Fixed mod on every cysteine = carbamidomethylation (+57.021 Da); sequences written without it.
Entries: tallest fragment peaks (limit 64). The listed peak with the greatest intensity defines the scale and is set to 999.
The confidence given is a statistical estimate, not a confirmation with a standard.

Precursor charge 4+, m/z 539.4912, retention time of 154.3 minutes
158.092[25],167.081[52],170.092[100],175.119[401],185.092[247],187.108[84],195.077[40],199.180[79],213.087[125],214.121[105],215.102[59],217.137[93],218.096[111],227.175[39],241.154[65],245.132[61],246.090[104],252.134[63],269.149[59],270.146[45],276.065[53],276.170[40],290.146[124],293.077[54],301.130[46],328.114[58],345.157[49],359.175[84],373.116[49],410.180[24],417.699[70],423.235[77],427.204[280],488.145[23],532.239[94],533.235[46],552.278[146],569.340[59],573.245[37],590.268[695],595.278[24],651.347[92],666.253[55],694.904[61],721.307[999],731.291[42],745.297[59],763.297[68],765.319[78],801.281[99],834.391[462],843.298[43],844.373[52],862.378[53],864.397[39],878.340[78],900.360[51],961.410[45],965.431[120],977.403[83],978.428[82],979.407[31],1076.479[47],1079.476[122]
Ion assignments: 175.119: y1 +R, 290.146: y2 +D, 427.204: y3 +H, 590.268: y4 +Y, 721.307: y5 +M, 834.391: y6 +L, 417.699: y6++, 965.431: y7 +M, 1079.476: y8 +N, 213.087: b2 +DP, 328.114: b3 +D, 488.145: b4 +C, 878.340: b7 +FKD, 977.403: b8 +V, 1076.479: b9 +V, 158.092: y1-NH3, 410.180: y3-NH3, 573.245: y4-NH3, 195.077: b2-H2O, 745.297: b6-H2O, 185.092: a2, 187.108: internal DV-CO, 215.102: internal DV, 217.137: internal ML-CO, 218.096: internal NM-CO, 245.132: internal ML, 246.090: internal NM, 276.065: internal DC, 276.170: internal FK, 301.130: internal YH, 345.157: internal VNM, 359.175: internal NML, 373.116: internal PDC
First choice: DPDCFKDVVNMLMYHDR [99%]
Mods: only the fixed ones
Monoisotopic mass: 2153.9333 Da
Precursor mass error: +1.1 ppm
Bond coverage: 13 of 16
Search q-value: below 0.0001
Protein: Glycogen phosphorylase, brain form (Pygb, Q8CI94)
Residues: 755-771
Neutral mass: 2153.936 Da
Order not fixed by the main ion series: D1-P2, F5-D7

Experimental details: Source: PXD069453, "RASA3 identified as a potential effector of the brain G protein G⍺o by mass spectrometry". The sample comes from Mus musculus. Protease used: trypsin. The mass spectrometer used for acquisition was Q Exactive Plus.